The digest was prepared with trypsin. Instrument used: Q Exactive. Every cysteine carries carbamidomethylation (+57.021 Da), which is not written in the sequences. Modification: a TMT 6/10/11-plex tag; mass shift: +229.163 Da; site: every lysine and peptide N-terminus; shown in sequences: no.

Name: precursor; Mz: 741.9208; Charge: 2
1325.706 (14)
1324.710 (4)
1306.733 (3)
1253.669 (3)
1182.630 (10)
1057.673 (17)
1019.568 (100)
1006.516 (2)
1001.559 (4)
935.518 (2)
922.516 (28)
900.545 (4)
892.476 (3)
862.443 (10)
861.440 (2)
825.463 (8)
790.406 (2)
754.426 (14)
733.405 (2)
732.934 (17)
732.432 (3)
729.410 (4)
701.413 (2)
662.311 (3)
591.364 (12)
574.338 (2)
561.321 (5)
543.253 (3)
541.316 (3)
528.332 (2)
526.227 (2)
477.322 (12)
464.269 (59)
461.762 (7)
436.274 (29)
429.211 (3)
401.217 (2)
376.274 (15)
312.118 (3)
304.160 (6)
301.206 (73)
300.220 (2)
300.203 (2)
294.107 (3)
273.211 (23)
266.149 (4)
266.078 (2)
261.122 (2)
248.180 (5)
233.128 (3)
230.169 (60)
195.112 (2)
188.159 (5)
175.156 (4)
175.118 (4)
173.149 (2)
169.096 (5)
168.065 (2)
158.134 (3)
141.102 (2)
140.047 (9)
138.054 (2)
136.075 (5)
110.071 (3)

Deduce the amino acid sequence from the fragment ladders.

Precursor (2+) at m/z 741.9208: neutral mass 1481.827 Da.

y series, read from the C-terminus, starting from water plus a proton (19.018):
y1 376.274: +357.256 = K(+229.16)
y2 477.322: +101.048 = T
y3 591.364: +114.042 = N
y4 754.426: +163.062 = Y
y5 825.463: +71.037 = A
y6 922.516: +97.053 = P
y7 1019.568: +97.052 = P
y8 1182.630: +163.062 = Y
MH+ exceeds the last y ion by 300.20, corresponding to A with the terminal +229.16

b ladder, read from the N-terminal end, beginning with a proton (1.007):
b1 301.206: +300.199 = A with the terminal +229.16
b2 464.269: +163.063 = Y
b3 561.321: +97.052 = P
b5 729.410: +168.089 = a gap consistent with A + P
b6 892.476: +163.066 = Y
b7 1006.516: +114.040 = N
Last b -> MH+ - H2O (whole peptide): 458.31 = a gap consistent with K(+229.16) + T

For the matched peptide, AYPPAYNTK, the calculated mass is 1481.828 Da.

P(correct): 99%
Interpreted peaks:
  136.075 imm. Y
  141.102 int PA-CO
  169.096 int PA
  195.112 int PP
  230.169 tag ion
  233.128 int YP-CO
  261.122 int YP
  266.149 int PPA
  273.211 a1
  301.206 b1
  376.274 y1
  429.211 int YPPA
  436.274 a2
  461.762 y6(2+)
  464.269 b2
  477.322 y2
  543.253 int PPAYN
  561.321 b3
  574.338 y3-NH3
  591.364 y3
  701.413 a5
  729.410 b5
  733.405 parent-NH3(2+)
  754.426 y4
  825.463 y5
  892.476 b6
  922.516 y6
  1001.559 y7-H2O
  1006.516 b7
  1019.568 y7
  1182.630 y8